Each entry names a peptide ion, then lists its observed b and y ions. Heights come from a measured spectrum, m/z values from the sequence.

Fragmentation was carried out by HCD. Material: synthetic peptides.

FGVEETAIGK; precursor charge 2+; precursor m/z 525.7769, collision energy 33
#1 147.113[23] (y1)
#2 204.134[51] (y2)
#3 205.097[69] (b2)
#4 304.166[13] (b3)
#5 317.218[39] (y3)
#6 388.255[21] (y4)
#7 423.732[3] (y8++)
#8 433.208[4] (b4)
#9 489.303[29] (y5)
#10 618.346[51] (y6)
#11 734.336[2] (b7)
#12 747.388[100] (y7)
#13 846.457[29] (y8)
#14 903.478[77] (y9)

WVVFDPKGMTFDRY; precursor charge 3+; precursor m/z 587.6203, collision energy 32
#1 182.081[21] (y1)
#2 286.155[25] (b2)
#3 338.182[7] (y2)
#4 385.223[4] (b3)
#5 453.209[2] (y3)
#6 509.245[14] (y8++)
#7 557.771[100] (y9++)
#8 600.278[4] (y4)
#9 615.285[6] (y10++)
#10 647.319[2] (b5)
#11 688.819[12] (y11++)
#12 701.325[7] (y5)
#13 738.353[42] (y12++)
#14 787.887[19] (y13++)
#15 832.366[5] (y6)
#16 889.387[34] (y7)
#17 1017.482[4] (y8)
#18 1114.535[9] (y9)
#19 1229.562[3] (y10)

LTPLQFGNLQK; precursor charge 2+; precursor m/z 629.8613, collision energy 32
#1 147.113[14] (y1)
#2 215.139[25] (b2)
#3 275.171[10] (y2)
#4 312.192[3] (b3)
#5 388.255[6] (y3)
#6 417.727[4] (y7++)
#7 474.269[4] (y8++)
#8 502.298[6] (y4)
#9 522.795[100] (y9++)
#10 559.320[35] (y5)
#11 573.319[8] (y10++)
#12 706.388[70] (y6)
#13 834.447[68] (y7)
#14 947.531[37] (y8)
#15 1044.584[61] (y9)
#16 1145.631[1] (y10)